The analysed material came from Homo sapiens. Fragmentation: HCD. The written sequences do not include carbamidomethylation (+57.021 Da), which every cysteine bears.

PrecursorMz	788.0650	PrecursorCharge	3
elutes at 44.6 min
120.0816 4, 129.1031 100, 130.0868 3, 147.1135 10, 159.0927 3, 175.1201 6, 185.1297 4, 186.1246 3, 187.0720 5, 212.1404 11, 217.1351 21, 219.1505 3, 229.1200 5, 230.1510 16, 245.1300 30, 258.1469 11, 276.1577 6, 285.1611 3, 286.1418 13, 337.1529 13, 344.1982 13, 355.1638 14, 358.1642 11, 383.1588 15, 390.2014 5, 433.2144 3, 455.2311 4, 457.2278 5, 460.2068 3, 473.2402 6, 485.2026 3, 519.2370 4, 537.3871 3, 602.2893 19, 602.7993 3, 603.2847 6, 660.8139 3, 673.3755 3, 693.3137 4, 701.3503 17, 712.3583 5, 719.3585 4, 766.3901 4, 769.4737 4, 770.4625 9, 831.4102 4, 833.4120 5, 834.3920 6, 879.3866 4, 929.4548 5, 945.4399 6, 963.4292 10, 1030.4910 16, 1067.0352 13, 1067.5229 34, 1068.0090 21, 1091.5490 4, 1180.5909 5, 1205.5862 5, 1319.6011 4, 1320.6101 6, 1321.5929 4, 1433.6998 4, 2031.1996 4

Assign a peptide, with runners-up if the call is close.
TKPFVEEVIDNKENSLENEK
Probability correct: 0.99

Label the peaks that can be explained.
y1 = 147.1135, y2 = 276.1577, y3 = 390.2014, y4 = 519.2370, y6 = 719.3585, y7 = 833.4120, y10^2+ = 602.7993, y11 = 1319.6011, y13^2+ = 766.3901, y18^2+ = 1067.0352, b2 = 230.1510, y1-H2O = 129.1031, y1-NH3 = 130.0868, y2-H2O = 258.1469, y6-H2O = 701.3503, y8-NH3 = 945.4399, b2-H2O = 212.1404, internal PFV = 344.1982, internal VEE = 358.1642, internal PFVE = 473.2402, internal PFVEE = 602.2893, F immonium = 120.0816, y11 M+1 = 1320.6101

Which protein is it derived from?
Glomulin (GLMN, Q92990), residues 184 to 203.

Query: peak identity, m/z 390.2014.
At m/z 390.2014: y3, corresponding to the last 3 residues (NEK), charge 1+.